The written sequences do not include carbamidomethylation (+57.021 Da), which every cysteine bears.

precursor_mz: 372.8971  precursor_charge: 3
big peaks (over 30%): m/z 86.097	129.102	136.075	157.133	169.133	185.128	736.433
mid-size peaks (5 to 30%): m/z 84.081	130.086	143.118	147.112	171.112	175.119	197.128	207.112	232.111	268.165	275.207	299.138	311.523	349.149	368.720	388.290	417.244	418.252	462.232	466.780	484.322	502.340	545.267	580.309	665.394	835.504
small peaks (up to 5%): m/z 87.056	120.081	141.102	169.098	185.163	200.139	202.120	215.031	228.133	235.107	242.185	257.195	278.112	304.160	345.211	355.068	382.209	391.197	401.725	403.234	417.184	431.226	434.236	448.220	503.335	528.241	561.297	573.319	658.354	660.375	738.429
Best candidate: LAPVAYNIKK
Confidence: almost certain, 99%
Modifications: none | Elemental formula: C53H89N13O13 | Calculated monoisotopic mass: 1115.6703 Da | Bonds covered: 7 of 9 | Protein: Elongation factor 1-delta (100117276, A0A7M7LIX1) | Position in protein: 379-388 | Precursor neutral mass: 1115.669 Da
Fragment ions:
mz,ion
147.112,y1
275.207,y2
388.290,y3
665.394,y5
736.433,y6
368.720,y6^2
835.504,y7
418.252,y7^2
466.780,y8^2
311.523,y8^3
185.128,b2
129.102,y1-H2O
130.086,y1-NH3
257.195,y2-H2O
484.322,y4-H2O
157.133,a2
141.102,int(AP-CO)
143.118,int(VA-CO)
169.098,int(AP)
169.133,int(PV-CO)
171.112,int(VA)
197.128,int(PV)
200.139,int(NI-CO)
207.112,int(AY-CO)
228.133,int(NI)
235.107,int(AY)
242.185,int(IK)
268.165,int(APV)
278.112,int(YN)
349.149,int(AYN)
391.197,int(YNI)
431.226,int(PVAY)
448.220,int(VAYN)
462.232,int(AYNI)
545.267,int(PVAYN)
658.354,int(PVAYNI)
84.081,immonium K-NH3
86.097,immonium L/I
87.056,immonium N
136.075,immonium Y

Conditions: Taxon: Nasonia vitripennis. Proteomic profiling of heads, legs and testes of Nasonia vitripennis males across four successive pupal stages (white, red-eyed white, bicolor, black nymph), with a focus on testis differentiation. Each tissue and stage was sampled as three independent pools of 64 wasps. The digest was prepared with trypsin. Recorded on Q Exactive HF.